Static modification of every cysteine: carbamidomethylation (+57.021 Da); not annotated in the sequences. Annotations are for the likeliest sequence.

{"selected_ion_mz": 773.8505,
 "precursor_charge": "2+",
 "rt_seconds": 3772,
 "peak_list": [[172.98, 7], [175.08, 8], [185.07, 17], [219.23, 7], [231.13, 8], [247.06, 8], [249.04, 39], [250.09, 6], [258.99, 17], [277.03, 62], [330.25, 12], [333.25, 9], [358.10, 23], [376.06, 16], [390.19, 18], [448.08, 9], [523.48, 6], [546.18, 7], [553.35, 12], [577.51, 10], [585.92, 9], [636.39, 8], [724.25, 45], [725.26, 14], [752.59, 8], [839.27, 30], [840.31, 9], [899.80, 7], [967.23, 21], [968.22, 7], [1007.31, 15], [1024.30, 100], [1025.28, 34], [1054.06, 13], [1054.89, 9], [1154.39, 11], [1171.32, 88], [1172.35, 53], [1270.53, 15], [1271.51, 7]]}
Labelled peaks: y1 175.08; y3 390.19; y4 553.35; y6 724.25; y7 839.27; y8 967.23; y9 1024.30; y10 1171.32; y11 1270.53; b2 277.03; b3 376.06; y9-NH3 1007.31; y10-NH3 1154.39; b2-H2O 258.99; b3-H2O 358.10; a2 249.04; y6 isotope 725.26; y7 isotope 840.31; y8 isotope 968.22; y9 isotope 1025.28; y10 isotope 1172.35; y11 isotope 1271.51
Potential peptides:
* EFVFGQDGNYTNR [0.99]
PTMs: none
Chemical formula: C68H95N19O23
Error: +1.1 ppm
From protein: Methionine--tRNA ligase (metG, D6GRZ5)
Residues: 327-339
Species: Filifactor alocis

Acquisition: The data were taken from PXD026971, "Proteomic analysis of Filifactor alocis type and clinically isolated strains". The material is from Filifactor alocis. Plate-grown cells (FAA, anaerobic, 3 days) suspended in PBS, digested with PreOmics iST kit; nano-LC C18 (EASY-Spray) 110 min gradient, Orbitrap Fusion DDA, HCD ion trap MS/MS; pooled reference sample for Progenesis label-free quantification. Conditions of this sample: material: cells; medium: fastidious anaerobe agar; time: 3 days; extract: tryptic digest (PreOmics iST). Digestion: trypsin. Instrument used: Orbitrap Fusion. Fragmentation used: HCD. The fragment scans are low resolution (about ±0.5 m/z).